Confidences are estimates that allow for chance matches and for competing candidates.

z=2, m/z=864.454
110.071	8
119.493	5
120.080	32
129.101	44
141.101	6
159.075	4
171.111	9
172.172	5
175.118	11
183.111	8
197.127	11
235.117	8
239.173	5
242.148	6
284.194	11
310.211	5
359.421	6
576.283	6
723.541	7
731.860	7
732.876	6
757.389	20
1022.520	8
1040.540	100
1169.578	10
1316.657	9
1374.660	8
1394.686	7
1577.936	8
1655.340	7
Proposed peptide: LGLAGFEPSVSSGHLTR, probability 0.90
Calculated mass: 1726.9002 Da; Intensity explained: 59%; Organism: Streptomyces coelicolor; Order taken from the database: L1-G2, A4-G5, P8-V10, S11-T16
Matched peaks:
175.118 → y1
757.389 → y7
1040.540 → y10
1169.578 → y11
1316.657 → y12
171.111 → b2
284.194 → b3
1022.520 → y10-H2O
576.283 → y11-H2O++
242.148 → int(GLA)
110.071 → imm(H)
120.080 → imm(F)

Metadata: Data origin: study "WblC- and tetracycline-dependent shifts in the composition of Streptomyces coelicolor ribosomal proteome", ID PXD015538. Sample from Streptomyces coelicolor A3(2). The sample: strain: A3(2); material: 70S ribosome fraction; genotype: wild type; treatment: untreated. Proteolytic enzyme: trypsin. Fragment spectra were generated by HCD and measured on Q Exactive.